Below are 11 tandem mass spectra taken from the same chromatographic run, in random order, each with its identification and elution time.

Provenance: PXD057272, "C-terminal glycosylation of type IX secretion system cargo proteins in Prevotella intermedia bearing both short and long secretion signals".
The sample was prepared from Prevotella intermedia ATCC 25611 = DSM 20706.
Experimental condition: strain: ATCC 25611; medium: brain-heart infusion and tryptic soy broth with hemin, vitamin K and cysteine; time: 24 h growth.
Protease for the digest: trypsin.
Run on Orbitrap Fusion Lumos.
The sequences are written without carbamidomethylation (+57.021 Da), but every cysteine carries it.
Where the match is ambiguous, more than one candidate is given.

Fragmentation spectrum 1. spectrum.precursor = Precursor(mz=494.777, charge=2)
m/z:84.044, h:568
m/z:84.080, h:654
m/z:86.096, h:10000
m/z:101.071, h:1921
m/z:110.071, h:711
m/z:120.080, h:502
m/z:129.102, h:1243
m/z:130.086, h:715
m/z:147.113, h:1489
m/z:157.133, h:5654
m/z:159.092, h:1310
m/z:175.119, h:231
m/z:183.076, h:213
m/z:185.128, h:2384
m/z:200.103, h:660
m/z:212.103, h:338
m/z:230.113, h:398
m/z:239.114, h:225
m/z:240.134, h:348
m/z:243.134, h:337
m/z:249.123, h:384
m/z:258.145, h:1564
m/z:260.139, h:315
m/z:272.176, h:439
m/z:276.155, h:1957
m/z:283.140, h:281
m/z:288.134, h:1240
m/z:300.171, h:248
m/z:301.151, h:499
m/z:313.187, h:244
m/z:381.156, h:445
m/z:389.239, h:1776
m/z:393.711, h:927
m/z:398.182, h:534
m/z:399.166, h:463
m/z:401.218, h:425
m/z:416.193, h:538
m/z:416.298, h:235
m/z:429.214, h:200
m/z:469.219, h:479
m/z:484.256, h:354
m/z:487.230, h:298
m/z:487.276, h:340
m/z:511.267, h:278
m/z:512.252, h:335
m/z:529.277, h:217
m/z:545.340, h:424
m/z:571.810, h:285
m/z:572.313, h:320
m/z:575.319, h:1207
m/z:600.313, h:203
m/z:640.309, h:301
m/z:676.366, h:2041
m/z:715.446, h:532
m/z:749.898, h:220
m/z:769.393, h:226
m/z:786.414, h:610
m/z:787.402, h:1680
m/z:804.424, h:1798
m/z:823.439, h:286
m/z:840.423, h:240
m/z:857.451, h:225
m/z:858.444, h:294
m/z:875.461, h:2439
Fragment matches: 147.113: y1 +K | 276.155: y2 +E | 389.239: y3 +I | 575.319: y4 +W | 676.366: y5 +T | 804.424: y6 +Q | 875.461: y7 +A | 185.128: b2 +LA | 313.187: b3 +Q | 600.313: b5 +TW | 129.102: y1-H2O | 130.086: y1-NH3 | 258.145: y2-H2O | 786.414: y6-H2O | 787.402: y6-NH3 | 393.711: y6-H2O²⁺ | 857.451: y7-H2O | 157.133: a2 | 200.103: int(AQ) | 212.103: int(QT-H2O) | 230.113: int(QT) | 243.134: int(IE) | 260.139: int(TW-CO) | 272.176: int(WI-CO) | 283.140: int(AQT-H2O) | 288.134: int(TW) | 300.171: int(WI) | 301.151: int(AQT) | 398.182: int(QTW-H2O) | 401.218: int(TWI) | 416.193: int(QTW) | 429.214: int(WIE) | 487.230: int(AQTW) | 529.277: int(QTWI) | 84.044: imm E-H2O | 84.080: imm K-NH3 | 86.096: imm L/I | 101.071: imm Q | 159.092: imm W
Possible peptides:
* LAQTWIEK, probability 99%
Recorded at 30.0 min

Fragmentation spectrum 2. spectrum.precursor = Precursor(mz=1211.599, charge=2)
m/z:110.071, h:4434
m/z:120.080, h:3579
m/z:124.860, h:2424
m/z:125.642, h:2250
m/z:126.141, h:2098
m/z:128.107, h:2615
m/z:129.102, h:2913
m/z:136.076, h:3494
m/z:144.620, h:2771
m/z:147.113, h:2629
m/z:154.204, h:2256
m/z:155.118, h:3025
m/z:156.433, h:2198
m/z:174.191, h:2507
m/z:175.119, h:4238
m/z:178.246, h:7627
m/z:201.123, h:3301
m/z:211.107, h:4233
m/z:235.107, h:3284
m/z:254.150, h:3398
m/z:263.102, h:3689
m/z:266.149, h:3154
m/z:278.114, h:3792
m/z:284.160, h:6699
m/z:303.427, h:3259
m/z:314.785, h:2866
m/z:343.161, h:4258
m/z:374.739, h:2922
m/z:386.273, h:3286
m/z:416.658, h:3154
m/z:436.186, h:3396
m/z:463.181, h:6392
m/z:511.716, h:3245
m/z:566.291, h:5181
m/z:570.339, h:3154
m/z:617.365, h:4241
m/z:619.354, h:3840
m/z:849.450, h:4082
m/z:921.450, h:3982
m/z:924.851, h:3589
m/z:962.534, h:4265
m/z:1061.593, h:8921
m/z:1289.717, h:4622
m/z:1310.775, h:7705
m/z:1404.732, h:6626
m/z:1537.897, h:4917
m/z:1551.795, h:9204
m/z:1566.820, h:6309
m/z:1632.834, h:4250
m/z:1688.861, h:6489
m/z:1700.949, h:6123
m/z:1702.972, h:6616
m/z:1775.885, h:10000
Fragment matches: 175.119: y1 +R | 619.354: y5 | 849.450: y7 +TE | 962.534: y8 +L | 1061.593: y9 +V | 1289.717: y11 +EV | 1404.732: y12 +D | 1551.795: y13 +F | 1688.861: y14 +H | 1775.885: y15 +S | 263.102: b2 +DF | 463.181: b4 +AE | 235.107: a2 | 110.071: imm H | 120.080: imm F | 136.076: imm Y
Possible peptides:
* DFAEALSHFDEVVLTEIYPAR, probability 99%
Recorded at 63.6 min

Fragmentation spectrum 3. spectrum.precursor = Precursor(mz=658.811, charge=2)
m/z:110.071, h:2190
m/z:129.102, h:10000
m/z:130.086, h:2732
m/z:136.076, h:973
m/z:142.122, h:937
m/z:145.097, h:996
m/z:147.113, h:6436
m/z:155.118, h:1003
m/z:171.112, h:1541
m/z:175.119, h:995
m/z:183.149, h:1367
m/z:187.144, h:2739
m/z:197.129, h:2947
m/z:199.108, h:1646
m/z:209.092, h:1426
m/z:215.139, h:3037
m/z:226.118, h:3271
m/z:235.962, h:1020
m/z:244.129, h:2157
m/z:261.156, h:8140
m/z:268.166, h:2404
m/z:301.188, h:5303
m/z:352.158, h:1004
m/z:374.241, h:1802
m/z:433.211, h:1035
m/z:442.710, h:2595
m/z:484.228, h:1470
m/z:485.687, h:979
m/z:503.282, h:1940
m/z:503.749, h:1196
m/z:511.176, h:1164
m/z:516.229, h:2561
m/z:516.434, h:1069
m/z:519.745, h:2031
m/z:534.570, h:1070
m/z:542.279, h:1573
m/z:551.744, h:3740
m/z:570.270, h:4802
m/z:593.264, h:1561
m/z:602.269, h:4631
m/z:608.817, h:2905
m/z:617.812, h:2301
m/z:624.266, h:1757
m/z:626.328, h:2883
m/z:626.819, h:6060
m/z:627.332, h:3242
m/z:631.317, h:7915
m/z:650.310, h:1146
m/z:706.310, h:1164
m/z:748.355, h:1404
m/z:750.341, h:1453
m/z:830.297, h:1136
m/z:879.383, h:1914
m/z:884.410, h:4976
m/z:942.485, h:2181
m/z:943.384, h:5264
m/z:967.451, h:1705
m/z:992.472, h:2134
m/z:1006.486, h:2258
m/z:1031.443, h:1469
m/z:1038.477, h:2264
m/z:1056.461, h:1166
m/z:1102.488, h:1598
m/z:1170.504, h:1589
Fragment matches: 147.113: y1 +K | 261.156: y2 +N | 374.241: y3 +I | 503.282: y4 +E | 884.410: y7 +HED | 442.710: y7²⁺ | 1031.443: y8 +M[Oxidation] | 516.229: y8²⁺ | 1102.488: y9 +A | 551.744: y9²⁺ | 602.269: y10²⁺ +T | 215.139: b2 +IT | 433.211: b4 +AM[Oxidation] | 570.270: b5 +H | 943.384: b8 +EDE | 1056.461: b9 +I | 1170.504: b10 +N | 129.102: y1-H2O | 130.086: y1-NH3 | 244.129: y2-NH3 | 967.451: y8-CH4SO | 484.228: y8-CH4SO²⁺ | 519.745: y9-CH4SO²⁺ | 593.264: y10-H2O²⁺ | 197.129: b2-H2O | 268.166: b3-H2O | 750.341: b7-CH4SO | 879.383: b8-CH4SO | 992.472: b9-CH4SO | 187.144: a2 | 542.279: a5 | 511.176: int(HEDE) | 110.071: imm H
Possible peptides:
* ITAM[Oxidation]HEDEINK, probability 99%
Recorded at 20.0 min

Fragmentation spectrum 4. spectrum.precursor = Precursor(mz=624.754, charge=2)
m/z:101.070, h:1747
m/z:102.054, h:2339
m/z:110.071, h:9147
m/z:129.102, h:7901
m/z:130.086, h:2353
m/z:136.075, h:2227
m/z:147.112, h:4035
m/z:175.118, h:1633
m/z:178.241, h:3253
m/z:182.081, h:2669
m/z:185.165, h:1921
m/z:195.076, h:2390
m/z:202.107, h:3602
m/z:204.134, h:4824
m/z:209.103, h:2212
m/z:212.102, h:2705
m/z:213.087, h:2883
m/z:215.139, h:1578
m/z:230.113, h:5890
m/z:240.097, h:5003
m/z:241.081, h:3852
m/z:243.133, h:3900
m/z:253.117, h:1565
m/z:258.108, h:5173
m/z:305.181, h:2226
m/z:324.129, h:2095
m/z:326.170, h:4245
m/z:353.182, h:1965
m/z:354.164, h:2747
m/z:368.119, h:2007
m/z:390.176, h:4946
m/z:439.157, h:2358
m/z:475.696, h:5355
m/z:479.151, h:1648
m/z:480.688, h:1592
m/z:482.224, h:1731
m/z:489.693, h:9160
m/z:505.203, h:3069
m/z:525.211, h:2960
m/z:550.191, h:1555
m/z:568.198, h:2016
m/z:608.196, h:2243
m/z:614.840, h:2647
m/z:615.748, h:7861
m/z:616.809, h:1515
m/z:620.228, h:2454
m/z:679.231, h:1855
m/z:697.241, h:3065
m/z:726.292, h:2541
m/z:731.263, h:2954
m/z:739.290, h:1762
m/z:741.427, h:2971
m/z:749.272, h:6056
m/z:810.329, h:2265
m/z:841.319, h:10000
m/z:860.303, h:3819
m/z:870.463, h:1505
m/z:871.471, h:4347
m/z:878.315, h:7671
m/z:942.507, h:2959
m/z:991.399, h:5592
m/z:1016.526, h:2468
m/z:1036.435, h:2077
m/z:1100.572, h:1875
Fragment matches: 182.081: y1 +Y | 253.117: y2 +A | 390.176: y3 +H | 505.203: y4 +D | 620.228: y5 +D | 749.272: y6 +E | 878.315: y7 +E | 991.399: y8 +I | 258.108: b2 +QE | 731.263: y6-H2O | 860.303: y7-H2O | 240.097: b2-H2O | 241.081: b2-NH3 | 353.182: b3-H2O | 354.164: b3-NH3 | 482.224: b4-H2O | 726.292: b6-H2O | 841.319: b7-H2O | 489.693: b8-H2O²⁺ | 525.211: b9-H2O²⁺ | 101.070: a1 | 230.113: a2 | 615.748: prec-H2O²⁺ | 209.103: int(HA) | 215.139: int(EI-CO) | 243.133: int(EI) | 324.129: int(DHA) | 368.119: int(DDH) | 439.157: int(DDHA) | 102.054: imm E | 110.071: imm H | 136.075: imm Y
Possible peptides:
* QEIEEDDHAY, probability 99%
Recorded at 25.4 min

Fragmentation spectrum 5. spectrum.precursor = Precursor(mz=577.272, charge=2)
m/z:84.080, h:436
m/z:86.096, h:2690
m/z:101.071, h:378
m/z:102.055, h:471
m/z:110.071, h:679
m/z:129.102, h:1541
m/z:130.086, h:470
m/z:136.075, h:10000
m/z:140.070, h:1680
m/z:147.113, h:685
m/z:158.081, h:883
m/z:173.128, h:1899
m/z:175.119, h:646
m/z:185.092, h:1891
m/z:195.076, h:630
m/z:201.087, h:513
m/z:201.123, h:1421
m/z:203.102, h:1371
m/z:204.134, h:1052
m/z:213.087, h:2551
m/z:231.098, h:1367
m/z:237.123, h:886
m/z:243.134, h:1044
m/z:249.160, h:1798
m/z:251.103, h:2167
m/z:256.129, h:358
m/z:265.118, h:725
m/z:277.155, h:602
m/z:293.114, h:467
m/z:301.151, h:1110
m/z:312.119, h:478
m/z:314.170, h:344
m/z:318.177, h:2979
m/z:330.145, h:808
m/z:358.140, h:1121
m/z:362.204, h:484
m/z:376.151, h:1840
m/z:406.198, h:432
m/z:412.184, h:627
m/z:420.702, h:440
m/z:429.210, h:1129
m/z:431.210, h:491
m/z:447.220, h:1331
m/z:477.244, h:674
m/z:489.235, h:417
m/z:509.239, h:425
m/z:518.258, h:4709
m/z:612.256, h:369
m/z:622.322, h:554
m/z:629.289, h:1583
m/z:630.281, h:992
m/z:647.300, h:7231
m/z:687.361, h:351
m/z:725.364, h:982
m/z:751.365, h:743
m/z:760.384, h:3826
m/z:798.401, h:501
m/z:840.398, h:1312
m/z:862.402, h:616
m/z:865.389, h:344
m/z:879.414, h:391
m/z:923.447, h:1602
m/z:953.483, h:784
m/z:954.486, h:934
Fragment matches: 147.113: y1 +K | 204.134: y2 +G | 318.177: y3 +N | 447.220: y4 +E | 518.258: y5 +A | 647.300: y6 +E | 760.384: y7 +L | 923.447: y8 +Y | 231.098: b2 +ET | 129.102: y1-H2O | 130.086: y1-NH3 | 301.151: y3-NH3 | 429.210: y4-H2O | 629.289: y6-H2O | 213.087: b2-H2O | 376.151: b3-H2O | 489.235: b4-H2O | 102.055: a1 | 203.102: a2 | 201.087: int(EA) | 237.123: int(TY-CO) | 243.134: int(LE) | 249.160: int(YL-CO) | 265.118: int(TY) | 277.155: int(YL) | 314.170: int(LEA) | 406.198: int(YLE) | 84.080: imm K-NH3 | 86.096: imm L/I | 136.075: imm Y
Possible peptides:
* ETYLEAENGK, probability 99%
Recorded at 24.6 min

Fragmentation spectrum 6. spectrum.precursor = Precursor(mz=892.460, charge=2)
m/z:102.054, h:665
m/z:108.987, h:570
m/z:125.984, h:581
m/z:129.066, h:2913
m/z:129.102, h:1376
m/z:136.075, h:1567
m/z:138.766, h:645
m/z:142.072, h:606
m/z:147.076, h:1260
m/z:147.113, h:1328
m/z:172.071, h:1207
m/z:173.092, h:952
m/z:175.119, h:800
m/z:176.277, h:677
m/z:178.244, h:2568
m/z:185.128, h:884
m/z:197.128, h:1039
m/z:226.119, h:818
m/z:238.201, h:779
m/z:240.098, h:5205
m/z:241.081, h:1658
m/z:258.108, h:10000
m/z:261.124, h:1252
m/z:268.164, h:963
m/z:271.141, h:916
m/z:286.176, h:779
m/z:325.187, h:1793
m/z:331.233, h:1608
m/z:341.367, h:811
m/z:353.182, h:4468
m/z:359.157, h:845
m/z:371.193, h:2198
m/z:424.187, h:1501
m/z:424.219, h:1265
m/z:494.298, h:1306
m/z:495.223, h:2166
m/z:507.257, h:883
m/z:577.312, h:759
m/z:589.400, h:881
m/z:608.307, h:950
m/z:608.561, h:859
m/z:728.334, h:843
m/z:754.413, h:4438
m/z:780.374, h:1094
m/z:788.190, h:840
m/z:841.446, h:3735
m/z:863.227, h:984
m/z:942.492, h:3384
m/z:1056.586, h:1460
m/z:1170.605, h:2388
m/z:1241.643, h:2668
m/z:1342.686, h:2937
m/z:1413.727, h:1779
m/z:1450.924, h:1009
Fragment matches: 147.113: y1 +K | 331.233: y3 +AL | 494.298: y4 +Y | 754.413: y6 +PY | 841.446: y7 +S | 942.492: y8 +T | 1170.605: y10 +DI | 1241.643: y11 +A | 1342.686: y12 +T | 1413.727: y13 +A | 258.108: b2 +EQ | 371.193: b3 +I | 129.102: y1-H2O | 240.098: b2-H2O | 241.081: b2-NH3 | 353.182: b3-H2O | 424.219: b4-H2O | 102.054: a1 | 173.092: int(AT) | 185.128: int(IA) | 261.124: int(PY) | 268.164: int(IAT-H2O) | 286.176: int(IAT) | 359.157: int(ATAD) | 424.187: int(PYY) | 495.223: int(PYYA) | 608.307: int(PYYAL) | 136.075: imm Y
Possible peptides:
* EQIATADITSPYYALK, probability 99%
Recorded at 43.2 min

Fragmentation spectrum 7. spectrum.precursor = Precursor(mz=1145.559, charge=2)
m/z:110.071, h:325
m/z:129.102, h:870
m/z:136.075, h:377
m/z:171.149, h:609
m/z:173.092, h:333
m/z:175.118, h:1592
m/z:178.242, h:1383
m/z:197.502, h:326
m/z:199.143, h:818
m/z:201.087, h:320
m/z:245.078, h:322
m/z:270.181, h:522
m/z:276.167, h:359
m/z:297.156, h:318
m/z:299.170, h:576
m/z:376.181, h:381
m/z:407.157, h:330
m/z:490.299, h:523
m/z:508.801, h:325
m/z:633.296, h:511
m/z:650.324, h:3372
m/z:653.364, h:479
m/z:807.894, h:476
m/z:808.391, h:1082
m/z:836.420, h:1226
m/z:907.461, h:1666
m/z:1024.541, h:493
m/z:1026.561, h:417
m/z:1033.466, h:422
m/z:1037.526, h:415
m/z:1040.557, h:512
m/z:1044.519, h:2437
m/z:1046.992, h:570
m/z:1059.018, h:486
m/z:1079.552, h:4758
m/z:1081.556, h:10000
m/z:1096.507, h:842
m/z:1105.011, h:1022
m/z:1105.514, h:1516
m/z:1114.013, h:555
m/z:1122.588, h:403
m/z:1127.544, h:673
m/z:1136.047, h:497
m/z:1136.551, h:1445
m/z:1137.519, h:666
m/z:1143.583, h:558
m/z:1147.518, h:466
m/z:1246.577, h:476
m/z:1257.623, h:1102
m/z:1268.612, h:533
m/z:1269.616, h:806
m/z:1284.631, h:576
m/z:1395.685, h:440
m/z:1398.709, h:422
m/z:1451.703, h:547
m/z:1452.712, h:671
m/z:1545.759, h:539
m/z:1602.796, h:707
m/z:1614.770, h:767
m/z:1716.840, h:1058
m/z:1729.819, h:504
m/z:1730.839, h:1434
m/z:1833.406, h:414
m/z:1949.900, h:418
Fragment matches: 175.118: y1 +R | 650.324: y5 | 836.420: y7 +SV | 907.461: y8 +A | 1044.519: y9 +H | 1143.583: y10 +V | 1257.623: y11 +N | 1451.703: y13 +GH | 1614.770: y14 +Y | 807.894: y14²⁺ | 1729.819: y15 +D | 1949.900: y17 +GY | 199.143: b2 +VV | 270.181: b3 +A | 1033.466: b10 | 1147.518: b11 +N | 1246.577: b12 +V | 633.296: y5-NH3 | 171.149: a2 | 1136.551: prec-H2O²⁺ | 299.170: int(VAAG) | 407.157: int(AGYD) | 110.071: imm H | 136.075: imm Y | 1452.712: y13 13C
Possible peptides:
* VVAAGYDYGHNVHASVPNTYR, probability 99%
Recorded at 29.3 min

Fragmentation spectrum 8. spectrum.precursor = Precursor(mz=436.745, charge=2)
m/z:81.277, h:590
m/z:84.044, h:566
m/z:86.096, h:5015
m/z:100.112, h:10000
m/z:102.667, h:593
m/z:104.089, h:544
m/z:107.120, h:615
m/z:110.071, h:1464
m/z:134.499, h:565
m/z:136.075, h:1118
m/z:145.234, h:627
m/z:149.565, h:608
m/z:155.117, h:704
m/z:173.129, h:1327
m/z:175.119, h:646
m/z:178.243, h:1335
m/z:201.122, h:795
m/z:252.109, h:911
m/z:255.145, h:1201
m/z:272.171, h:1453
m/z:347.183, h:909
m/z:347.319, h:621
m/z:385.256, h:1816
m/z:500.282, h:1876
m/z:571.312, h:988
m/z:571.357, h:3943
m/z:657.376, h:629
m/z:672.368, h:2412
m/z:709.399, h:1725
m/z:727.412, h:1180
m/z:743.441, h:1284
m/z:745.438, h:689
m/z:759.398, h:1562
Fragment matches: 175.119: y1 +R | 272.171: y2 +P | 385.256: y3 +L | 500.282: y4 +D | 571.312: y5 +A | 672.368: y6 +T | 759.398: y7 +S | 201.122: b2 +LS | 255.145: y2-NH3 | 173.129: a2 | 86.096: imm L/I
Possible peptides:
* LSTADLPR, probability 99%
Recorded at 29.1 min

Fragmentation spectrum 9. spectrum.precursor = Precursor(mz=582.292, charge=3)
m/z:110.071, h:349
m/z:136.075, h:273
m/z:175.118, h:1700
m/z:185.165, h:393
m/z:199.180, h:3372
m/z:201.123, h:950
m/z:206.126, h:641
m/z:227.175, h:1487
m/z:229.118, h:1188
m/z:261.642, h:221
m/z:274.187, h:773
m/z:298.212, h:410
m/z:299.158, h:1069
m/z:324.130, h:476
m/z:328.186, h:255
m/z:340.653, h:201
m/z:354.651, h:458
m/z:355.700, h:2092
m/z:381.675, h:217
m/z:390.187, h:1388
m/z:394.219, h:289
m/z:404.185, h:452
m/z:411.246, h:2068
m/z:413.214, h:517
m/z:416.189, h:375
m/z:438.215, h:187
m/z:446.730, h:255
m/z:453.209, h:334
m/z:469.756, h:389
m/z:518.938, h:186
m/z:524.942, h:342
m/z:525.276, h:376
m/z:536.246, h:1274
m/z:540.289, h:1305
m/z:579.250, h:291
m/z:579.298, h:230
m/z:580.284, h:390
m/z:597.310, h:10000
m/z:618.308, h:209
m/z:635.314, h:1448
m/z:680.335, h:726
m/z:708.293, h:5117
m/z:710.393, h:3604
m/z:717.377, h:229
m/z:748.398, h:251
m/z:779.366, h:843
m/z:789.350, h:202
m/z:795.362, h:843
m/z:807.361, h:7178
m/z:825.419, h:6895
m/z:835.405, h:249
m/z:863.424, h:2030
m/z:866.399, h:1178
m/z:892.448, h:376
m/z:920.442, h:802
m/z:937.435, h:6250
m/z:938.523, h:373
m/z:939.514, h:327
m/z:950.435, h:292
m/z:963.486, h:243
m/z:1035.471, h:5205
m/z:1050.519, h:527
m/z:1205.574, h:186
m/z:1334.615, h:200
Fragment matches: 175.118: y1 +R | 274.187: y2 +V | 411.246: y3 +H | 206.126: y3²⁺ | 540.289: y4 +E | 597.310: y5 +G | 299.158: y5²⁺ | 710.393: y6 +I | 355.700: y6²⁺ | 825.419: y7 +D | 413.214: y7²⁺ | 469.756: y8²⁺ +I | 524.942: y13³⁺ | 416.189: b4 | 579.250: b5 +Y | 708.293: b6 +E | 354.651: b6²⁺ | 807.361: b7 +V | 404.185: b7²⁺ | 920.442: b8 +I | 1035.471: b9 +D | 1205.574: b11 +IG | 1334.615: b12 +E | 394.219: y3-NH3 | 261.642: y4-H2O²⁺ | 579.298: y5-H2O | 580.284: y5-NH3 | 789.350: b7-H2O | 779.366: a7 | 892.448: a8 | 201.123: int(EV-CO) | 229.118: int(EV) | 324.130: int(GEH) | 328.186: int(VID) | 536.246: int(SRYE) | 110.071: imm H | 136.075: imm Y | 525.276: y13³⁺ 13C
Possible peptides:
* GDSRYEVIDIGEHVR, probability 99%
Further peaks fit a co-eluting peptide: IIAADNIYDR/2 at m/z 582.31, with 227.175: b2 | 298.212: b3 | 453.209: y3 | 680.335: y5 | 795.362: y6 | 866.399: y7 | 937.435: y8 | 1050.519: y9
Recorded at 32.1 min

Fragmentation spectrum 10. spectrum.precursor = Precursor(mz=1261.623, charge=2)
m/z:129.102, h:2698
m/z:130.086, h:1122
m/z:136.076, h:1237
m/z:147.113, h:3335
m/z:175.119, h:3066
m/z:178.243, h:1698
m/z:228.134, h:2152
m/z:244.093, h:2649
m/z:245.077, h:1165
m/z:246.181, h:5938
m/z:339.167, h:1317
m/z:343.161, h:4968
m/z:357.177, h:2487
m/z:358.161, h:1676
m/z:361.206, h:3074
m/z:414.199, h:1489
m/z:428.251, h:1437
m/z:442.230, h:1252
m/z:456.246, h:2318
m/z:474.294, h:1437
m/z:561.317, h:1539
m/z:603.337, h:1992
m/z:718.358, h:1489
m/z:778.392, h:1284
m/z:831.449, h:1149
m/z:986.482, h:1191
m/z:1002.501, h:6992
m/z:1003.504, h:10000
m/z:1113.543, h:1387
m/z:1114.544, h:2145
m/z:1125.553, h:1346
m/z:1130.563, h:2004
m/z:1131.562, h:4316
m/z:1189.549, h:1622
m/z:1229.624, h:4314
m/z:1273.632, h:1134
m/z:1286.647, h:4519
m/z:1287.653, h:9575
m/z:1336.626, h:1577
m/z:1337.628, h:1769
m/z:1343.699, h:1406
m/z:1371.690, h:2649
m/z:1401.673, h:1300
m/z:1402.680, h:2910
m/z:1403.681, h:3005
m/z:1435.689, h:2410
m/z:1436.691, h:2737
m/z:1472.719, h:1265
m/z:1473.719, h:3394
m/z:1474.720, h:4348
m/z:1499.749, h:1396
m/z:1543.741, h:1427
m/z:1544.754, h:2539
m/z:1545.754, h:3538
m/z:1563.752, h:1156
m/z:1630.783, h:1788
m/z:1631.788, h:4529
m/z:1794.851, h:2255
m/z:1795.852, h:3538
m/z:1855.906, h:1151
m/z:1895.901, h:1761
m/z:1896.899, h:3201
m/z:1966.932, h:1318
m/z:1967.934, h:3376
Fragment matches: 147.113: y1 +K | 246.181: y2 +V | 361.206: y3 +D | 474.294: y4 +I | 603.337: y5 +E | 718.358: y6 +D | 831.449: y7 +L | 1189.549: b10 | 1336.626: b11 +F | 1435.689: b12 +V | 1563.752: b13 +Q | 129.102: y1-H2O | 130.086: y1-NH3 | 1125.553: b10-CH4SO | 1371.690: b12-CH4SO | 1499.749: b13-CH4SO | 1545.754: b13-H2O | 1229.624: prec-CH4SO²⁺ | 1337.628: b11 13C | 1436.691: b12 13C
Possible peptides:
* AIM[Oxidation]NTEDRELFVQQLDEIDVK, probability 99%
Recorded at 44.1 min

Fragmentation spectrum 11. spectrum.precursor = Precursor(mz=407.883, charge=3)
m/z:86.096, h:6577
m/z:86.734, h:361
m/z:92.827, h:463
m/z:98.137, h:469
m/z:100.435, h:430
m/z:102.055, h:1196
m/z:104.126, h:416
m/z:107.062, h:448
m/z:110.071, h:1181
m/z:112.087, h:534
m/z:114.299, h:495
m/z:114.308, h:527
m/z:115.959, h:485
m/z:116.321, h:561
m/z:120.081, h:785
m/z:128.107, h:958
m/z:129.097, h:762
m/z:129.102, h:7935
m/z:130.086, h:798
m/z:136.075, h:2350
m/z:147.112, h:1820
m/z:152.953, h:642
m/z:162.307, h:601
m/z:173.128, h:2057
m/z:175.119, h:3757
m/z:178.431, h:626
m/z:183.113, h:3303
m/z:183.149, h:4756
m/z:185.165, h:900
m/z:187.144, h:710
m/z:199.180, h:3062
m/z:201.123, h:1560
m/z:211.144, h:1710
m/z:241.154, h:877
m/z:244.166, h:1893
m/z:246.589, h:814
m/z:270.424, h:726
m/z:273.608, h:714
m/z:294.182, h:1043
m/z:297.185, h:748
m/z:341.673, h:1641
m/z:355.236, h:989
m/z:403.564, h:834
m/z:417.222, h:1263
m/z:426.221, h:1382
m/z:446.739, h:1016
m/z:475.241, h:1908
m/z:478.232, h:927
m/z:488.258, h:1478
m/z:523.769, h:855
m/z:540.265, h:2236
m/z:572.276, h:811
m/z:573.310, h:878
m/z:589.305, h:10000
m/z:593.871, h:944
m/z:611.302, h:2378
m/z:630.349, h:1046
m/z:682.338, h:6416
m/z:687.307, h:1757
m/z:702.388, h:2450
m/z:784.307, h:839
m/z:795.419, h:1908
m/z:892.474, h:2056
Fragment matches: 175.119: y1 +R | 426.221: y4 +GHG | 540.265: y5 +N | 611.302: y6 +A | 682.338: y7 +A | 341.673: y7²⁺ | 795.419: y8 +I | 892.474: y9 +P | 446.739: y9²⁺ | 201.123: b2 +VT | 183.113: b2-H2O | 173.128: a2 | 86.096: imm L/I | 102.055: imm E | 110.071: imm H | 112.087: imm R-NH3
Possible peptides:
* VTEPIAANGHGR, probability 99%
Recorded at 20.5 min